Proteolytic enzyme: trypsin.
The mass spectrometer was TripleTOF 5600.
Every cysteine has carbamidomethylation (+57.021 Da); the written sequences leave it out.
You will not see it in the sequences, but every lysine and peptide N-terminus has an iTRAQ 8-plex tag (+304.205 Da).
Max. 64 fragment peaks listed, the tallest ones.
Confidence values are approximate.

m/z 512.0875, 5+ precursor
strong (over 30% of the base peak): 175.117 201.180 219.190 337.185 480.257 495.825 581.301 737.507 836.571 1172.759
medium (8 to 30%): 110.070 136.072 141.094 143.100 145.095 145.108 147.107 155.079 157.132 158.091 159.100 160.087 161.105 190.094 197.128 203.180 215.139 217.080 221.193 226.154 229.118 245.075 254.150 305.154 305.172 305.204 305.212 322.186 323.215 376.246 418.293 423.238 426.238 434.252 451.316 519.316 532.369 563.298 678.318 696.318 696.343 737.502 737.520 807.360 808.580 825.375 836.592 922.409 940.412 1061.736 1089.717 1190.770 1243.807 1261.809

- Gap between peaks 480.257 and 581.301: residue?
  The observed gap, 101.044, agrees with the residue mass of threonine (T), 101.048.

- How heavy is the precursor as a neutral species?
  The expression (m/z − 1.00728) × 5 evaluates to 2555.401 Da.

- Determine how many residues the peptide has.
  18 residues in total.

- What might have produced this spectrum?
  {"KVPGVTAIELDEDTGTFR": 0.99}

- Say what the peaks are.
  155.079 [internal PG], 158.091 [y(1)-NH3], 175.117 [y(1)], 197.128 [internal VP], 217.080 [internal DT], 229.118 [internal LD], 245.075 [internal DE], 254.150 [internal VPG], 305.212 [tag ion], 322.186 [y(2)], 423.238 [y(3)], 480.257 [y(4)], 495.825 [b(4)++], 563.298 [y(5)-H2O], 581.301 [y(5)], 678.318 [y(6)-H2O], 696.343 [y(6)], 737.507 [b(1)], 807.360 [y(7)-H2O], 808.580 [a(2)], 825.375 [y(7)], 836.571 [b(2)], 940.412 [y(8)], 1089.717 [b(5)], 1172.759 [b(6)-H2O], 1190.770 [b(6)], 1243.807 [b(7)-H2O], 1261.809 [b(7)]

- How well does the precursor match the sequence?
  By calculation the m/z is 512.0884, which means an error of -1.8 ppm.

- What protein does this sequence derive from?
  RNA-binding protein FXR1 (Fxr1, Q61584), residues 246 to 263.

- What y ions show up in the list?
  y1, y2, y3, y4, y5, y6, y7 and y8.

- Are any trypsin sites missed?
  1 (after K1).